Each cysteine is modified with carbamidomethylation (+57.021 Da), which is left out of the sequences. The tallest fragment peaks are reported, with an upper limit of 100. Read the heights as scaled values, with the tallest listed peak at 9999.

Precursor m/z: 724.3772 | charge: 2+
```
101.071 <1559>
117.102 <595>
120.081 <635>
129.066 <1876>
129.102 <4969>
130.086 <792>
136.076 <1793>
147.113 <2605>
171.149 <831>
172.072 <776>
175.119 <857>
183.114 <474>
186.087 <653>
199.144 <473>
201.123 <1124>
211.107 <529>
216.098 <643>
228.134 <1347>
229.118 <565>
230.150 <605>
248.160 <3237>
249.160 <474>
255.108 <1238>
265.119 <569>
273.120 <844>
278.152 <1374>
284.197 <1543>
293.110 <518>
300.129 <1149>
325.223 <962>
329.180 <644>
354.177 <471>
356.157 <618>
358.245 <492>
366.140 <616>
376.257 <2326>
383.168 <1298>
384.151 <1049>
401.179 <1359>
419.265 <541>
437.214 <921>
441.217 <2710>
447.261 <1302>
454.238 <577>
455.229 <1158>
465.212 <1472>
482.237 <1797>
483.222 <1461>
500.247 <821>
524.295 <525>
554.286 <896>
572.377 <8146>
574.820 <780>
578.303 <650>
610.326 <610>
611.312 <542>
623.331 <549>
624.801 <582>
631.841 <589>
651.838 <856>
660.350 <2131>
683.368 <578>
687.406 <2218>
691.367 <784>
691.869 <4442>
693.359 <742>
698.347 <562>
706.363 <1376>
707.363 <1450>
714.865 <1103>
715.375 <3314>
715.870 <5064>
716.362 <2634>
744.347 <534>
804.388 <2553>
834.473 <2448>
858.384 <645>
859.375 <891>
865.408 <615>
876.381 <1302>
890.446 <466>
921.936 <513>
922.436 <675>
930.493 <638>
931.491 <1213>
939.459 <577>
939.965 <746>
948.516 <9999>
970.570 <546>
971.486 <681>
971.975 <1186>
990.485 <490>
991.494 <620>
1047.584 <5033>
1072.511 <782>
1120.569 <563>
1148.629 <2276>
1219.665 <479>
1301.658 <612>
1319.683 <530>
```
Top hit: GAGNTVNFDPVKTK, probability 99%
Molecular formula: C63H102N18O21
Calculated monoisotopic mass: 1446.7467 Da
Precursor error: -4.7 ppm
Bonds covered: 11 of 13
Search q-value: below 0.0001
Residues whose order the peaks leave open: G1-A2, P10-V11
Fragment annotation: 101.071 (a2) | 120.081 (imm(F)) | 129.066 (b2) | 129.102 (y1-H2O) | 130.086 (y1-NH3) | 147.113 (y1) | 172.072 (int(GN)) | 183.114 (int(TV-H2O)) | 186.087 (b3) | 201.123 (int(TV)) | 216.098 (int(NT)) | 230.150 (y2-H2O) | 248.160 (y2) | 255.108 (int(GNT-H2O)) | 273.120 (int(GNT)) | 300.129 (b4) | 325.223 (int(PVK)) | 358.245 (y3-H2O) | 376.257 (y3) | 383.168 (b5-H2O) | 384.151 (b5-NH3) | 401.179 (b5) | 482.237 (b6-H2O) | 483.222 (b6-NH3) | 500.247 (b6) | 524.295 (y9²⁺) | 572.377 (y5) | 574.820 (y10²⁺) | 623.331 (y11-NH3²⁺) | 631.841 (y11²⁺) | 651.838 (y12-NH3²⁺) | 660.350 (y12²⁺) | 687.406 (y6) | 715.375 (parent-H2O²⁺) | 715.870 (parent-NH3²⁺) | 834.473 (y7) | 858.384 (b9-H2O) | 876.381 (b9) | 930.493 (y8-H2O) | 931.491 (y8-NH3) | 948.516 (y8) | 1047.584 (y9) | 1072.511 (b11) | 1148.629 (y10) | 1301.658 (b13) | 1319.683 (y12)

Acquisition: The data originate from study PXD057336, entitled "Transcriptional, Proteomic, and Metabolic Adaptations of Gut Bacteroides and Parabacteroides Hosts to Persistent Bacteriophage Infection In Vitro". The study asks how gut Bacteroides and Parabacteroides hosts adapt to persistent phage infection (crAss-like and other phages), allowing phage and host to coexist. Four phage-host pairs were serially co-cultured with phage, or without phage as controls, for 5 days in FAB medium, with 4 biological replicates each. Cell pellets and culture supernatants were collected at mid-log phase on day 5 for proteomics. Proteins were digested with trypsin. Instrument used: Orbitrap Exploris 480. Fragmentation used: HCD.